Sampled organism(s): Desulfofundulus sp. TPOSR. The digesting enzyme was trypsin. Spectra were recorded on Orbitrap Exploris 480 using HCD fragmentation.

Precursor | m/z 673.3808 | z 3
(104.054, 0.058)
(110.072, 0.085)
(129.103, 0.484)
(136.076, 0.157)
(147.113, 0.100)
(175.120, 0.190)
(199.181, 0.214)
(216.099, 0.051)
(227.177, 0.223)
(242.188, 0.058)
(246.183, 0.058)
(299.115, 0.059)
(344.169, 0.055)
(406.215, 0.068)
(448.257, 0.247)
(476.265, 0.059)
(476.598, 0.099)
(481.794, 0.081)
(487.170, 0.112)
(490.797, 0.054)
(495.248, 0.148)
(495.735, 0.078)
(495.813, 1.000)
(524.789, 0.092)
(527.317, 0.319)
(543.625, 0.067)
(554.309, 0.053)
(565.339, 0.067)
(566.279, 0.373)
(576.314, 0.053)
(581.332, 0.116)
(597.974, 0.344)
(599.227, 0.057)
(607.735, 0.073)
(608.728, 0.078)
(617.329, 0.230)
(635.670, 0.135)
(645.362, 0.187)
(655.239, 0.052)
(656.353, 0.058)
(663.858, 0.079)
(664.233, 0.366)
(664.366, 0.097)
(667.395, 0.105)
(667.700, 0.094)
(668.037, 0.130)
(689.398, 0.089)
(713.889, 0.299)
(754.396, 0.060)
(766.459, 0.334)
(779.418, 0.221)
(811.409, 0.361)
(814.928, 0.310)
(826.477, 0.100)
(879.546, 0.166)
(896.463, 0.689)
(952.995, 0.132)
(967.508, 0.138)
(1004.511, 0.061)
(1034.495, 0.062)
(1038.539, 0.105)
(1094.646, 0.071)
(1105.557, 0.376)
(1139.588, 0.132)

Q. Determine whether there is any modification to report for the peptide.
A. No, there is none to report.

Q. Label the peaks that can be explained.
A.
ion	m/z
y1	175.120
y4	554.309
y6	754.396
y7	811.409
y7²⁺	406.215
y9	1038.539
y10	1139.588
b7	667.395
b8	766.459
b9	879.546
b10²⁺	490.797
b11	1094.646
b10-H2O²⁺	481.794
prec-NH3³⁺	667.700
imm. H	110.072
prec-NH3³⁺+i	668.037

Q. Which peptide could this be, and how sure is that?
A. LARPTGAVITNIGEAHIER (99%)

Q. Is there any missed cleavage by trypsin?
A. None present.

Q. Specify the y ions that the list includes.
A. y1, y4, y6, y7, y9 and y10.

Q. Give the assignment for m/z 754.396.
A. The ion observed at m/z 754.396 is y6. It represents the last 6 residues (EAHIER), charge 1+.

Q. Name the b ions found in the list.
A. b7, b8, b9, b10 and b11.